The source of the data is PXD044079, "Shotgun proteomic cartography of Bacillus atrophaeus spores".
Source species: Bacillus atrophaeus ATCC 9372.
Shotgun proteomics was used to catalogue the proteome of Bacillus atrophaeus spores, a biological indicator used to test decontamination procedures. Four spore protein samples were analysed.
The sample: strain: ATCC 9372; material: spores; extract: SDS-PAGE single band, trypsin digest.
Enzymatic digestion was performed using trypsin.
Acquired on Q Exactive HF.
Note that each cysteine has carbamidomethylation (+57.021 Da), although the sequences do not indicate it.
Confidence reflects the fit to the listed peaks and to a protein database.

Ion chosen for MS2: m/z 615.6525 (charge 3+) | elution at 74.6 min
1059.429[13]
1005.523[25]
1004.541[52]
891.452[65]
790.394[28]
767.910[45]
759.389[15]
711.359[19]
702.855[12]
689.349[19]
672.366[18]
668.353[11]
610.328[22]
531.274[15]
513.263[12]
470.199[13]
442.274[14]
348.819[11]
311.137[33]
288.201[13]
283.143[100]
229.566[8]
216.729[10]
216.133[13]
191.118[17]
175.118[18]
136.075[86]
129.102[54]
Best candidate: FYLSDSKLTTSQGELR
Est. probability: 0.99
Modified residues: none
Share of listed intensity explained: 71%
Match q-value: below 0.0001
Source protein: Histidine ammonia-lyase (hutH, A0ABM5M2N5)
Residues: 257-272
Protein's organism: Bacillus atrophaeus
Precursor neutral mass: 1843.936 Da
Stretches of unproven order: F1-Y2, S4-D5, S6-K7, S11-E14
Annotation: 136.075 [immonium Y] | 175.118 [y1] | 216.133 [internal-SK] | 283.143 [a2] | 288.201 [y2] | 311.137 [b2] | 610.328 [y11++] | 689.349 [y6] | 702.855 [y13-NH3++] | 711.359 [y13++] | 759.389 [y14-NH3++] | 767.910 [y14++] | 790.394 [y7] | 891.452 [y8] | 1004.541 [y9]